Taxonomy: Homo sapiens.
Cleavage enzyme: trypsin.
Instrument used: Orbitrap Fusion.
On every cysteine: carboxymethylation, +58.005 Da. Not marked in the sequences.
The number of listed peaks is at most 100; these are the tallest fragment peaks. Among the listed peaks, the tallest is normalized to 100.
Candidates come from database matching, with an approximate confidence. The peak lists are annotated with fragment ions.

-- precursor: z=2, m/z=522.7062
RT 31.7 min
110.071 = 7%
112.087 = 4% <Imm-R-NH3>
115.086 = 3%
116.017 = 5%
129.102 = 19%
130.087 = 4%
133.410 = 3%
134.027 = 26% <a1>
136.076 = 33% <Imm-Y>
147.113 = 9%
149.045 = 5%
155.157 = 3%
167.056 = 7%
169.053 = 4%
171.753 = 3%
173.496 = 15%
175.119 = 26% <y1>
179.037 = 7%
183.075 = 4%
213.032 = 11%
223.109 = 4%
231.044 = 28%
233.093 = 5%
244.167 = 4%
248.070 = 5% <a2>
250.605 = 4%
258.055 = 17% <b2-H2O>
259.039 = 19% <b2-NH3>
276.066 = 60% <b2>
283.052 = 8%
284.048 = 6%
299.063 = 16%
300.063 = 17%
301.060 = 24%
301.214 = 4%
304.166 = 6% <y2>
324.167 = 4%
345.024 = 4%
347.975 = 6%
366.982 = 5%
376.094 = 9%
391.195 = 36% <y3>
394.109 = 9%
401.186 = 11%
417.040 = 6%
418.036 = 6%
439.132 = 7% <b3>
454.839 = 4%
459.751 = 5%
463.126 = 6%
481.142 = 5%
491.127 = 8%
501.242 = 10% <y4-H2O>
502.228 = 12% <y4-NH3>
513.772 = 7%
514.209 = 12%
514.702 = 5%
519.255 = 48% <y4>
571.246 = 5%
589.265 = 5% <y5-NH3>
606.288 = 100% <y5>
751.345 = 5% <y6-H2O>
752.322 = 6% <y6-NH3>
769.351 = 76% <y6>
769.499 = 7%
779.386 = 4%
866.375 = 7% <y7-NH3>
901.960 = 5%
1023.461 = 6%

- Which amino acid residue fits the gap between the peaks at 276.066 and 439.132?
  Here the gap is 163.066, a match for tyrosine (Y) with its residue mass of 163.063.

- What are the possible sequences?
  CNYSQSER - 0.99

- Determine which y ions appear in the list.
  y1, y2, y3, y4, y5 and y6.

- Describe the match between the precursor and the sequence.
  0.0 ppm, based on a calculated m/z of 522.7062.

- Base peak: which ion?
  It is y5 at m/z 606.288: the last 5 residues (SQSER), charge 1+.